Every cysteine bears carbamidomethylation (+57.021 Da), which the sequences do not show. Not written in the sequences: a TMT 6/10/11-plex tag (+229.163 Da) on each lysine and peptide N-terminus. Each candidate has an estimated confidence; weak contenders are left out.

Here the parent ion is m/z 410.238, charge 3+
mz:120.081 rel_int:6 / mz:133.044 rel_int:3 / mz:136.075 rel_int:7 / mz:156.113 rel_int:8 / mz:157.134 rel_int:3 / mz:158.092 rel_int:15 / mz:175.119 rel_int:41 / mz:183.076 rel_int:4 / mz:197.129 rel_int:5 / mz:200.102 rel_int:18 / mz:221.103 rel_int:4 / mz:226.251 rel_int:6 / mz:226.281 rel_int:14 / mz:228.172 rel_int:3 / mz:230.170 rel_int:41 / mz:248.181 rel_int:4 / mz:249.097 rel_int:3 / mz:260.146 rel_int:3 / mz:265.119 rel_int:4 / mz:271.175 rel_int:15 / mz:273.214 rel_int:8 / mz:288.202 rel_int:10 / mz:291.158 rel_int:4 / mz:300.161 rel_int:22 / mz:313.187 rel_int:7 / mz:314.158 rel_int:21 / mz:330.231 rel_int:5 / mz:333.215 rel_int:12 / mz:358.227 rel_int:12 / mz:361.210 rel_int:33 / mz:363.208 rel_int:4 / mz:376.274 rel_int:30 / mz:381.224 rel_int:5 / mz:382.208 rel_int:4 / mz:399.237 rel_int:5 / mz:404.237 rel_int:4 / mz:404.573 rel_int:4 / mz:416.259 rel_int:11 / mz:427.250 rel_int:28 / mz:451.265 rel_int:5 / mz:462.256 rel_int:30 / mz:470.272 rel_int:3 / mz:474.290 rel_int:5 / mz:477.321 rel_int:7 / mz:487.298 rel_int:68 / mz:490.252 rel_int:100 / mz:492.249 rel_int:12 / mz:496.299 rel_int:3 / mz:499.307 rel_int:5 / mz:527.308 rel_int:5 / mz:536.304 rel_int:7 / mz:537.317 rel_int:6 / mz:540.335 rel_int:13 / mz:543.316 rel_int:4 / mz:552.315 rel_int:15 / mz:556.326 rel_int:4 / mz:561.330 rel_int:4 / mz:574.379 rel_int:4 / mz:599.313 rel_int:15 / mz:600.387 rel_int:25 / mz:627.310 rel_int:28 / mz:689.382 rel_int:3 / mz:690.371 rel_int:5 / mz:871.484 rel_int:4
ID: QS[Dehydrated]LHTYLR
Confidence in the match: 90%
Runners-up: none
Share of listed intensity explained: 31%
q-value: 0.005
Protein match: Nucleolar protein 56 (NOP56, O00567)
Residues whose order the peaks leave open: none
Marked peaks: 230.170: tag ion | 175.119: y1 | 462.256: b6-H2O++ | 427.250: b2 | 552.315: y4 | 271.175: y2-NH3 | 158.092: y1-NH3 | 540.335: b3 | 358.227: b1 | 288.202: y2 | 136.075: imm(Y) | 451.265: y3 | 330.231: a1 | 404.573: precursor-H2O+++ 13C | 404.237: precursor-H2O+++ | 871.484: y7 | 689.382: y5

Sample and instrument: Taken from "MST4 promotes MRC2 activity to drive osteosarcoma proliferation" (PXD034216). This sample is of Homo sapiens origin. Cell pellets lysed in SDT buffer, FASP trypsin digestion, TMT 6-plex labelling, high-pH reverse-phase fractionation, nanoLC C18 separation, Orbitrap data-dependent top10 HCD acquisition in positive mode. The proteins were cleaved with trypsin. Spectra were recorded on Orbitrap Fusion using HCD fragmentation.